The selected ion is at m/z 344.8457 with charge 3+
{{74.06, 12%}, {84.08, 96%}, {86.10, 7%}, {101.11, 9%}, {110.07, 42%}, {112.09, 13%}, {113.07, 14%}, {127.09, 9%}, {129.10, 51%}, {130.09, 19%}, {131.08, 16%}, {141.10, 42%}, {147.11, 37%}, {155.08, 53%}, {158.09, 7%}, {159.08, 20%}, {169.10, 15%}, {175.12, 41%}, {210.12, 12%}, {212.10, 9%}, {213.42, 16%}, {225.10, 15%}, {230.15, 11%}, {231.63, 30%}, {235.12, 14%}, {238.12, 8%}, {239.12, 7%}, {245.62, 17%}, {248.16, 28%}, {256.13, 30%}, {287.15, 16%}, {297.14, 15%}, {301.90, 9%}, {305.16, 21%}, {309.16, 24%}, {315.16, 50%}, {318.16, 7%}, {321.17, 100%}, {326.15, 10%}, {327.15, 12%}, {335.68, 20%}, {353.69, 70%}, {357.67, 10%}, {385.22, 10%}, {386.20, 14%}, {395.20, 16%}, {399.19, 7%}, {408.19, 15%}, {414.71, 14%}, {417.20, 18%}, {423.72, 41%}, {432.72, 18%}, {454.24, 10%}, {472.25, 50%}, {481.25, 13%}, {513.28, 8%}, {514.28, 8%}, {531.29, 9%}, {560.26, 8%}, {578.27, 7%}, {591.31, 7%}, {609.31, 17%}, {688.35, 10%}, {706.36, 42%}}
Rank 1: APGTPHSHTK
P(correct): 0.99
Other candidates: n/a
Modifications: none; Monoisotopic mass: 1031.5148 Da; Error: +0.4 ppm; Explained intensity: 61%; Backbone bonds with an ion: 8 of 9; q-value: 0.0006; Measured neutral mass: 1031.515 Da; Residues whose order the peaks leave open: G3-T4
Matched peaks: 74.06 is y1^2, 84.08 is imm(K-NH3), 101.11 is imm(K), 110.07 is imm(H), 129.10 is y1-H2O, 130.09 is y1-NH3, 141.10 is a2, 147.11 is y1, 169.10 is b2, 230.15 is y2-H2O, 238.12 is int PGT-H2O, 248.16 is y2, 256.13 is int PGT, 305.16 is y5^2, 309.16 is b4-H2O, 321.17 is y9^3, 326.15 is int SHT, 353.69 is y6^2, 385.22 is y3, 395.20 is y7-H2O^2, 423.72 is y8-H2O^2, 432.72 is y8^2, 454.24 is y4-H2O, 472.25 is y4, 481.25 is y9^2, 591.31 is y5-H2O, 609.31 is y5, 688.35 is y6-H2O, 706.36 is y6

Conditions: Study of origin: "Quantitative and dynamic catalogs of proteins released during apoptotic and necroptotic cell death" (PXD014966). The sample was taken from Homo sapiens. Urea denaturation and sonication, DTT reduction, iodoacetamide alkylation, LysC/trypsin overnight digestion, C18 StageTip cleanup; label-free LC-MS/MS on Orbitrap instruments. The sample: time: 7 h; method: label-free. Digested with trypsin. Fragmentation: HCD.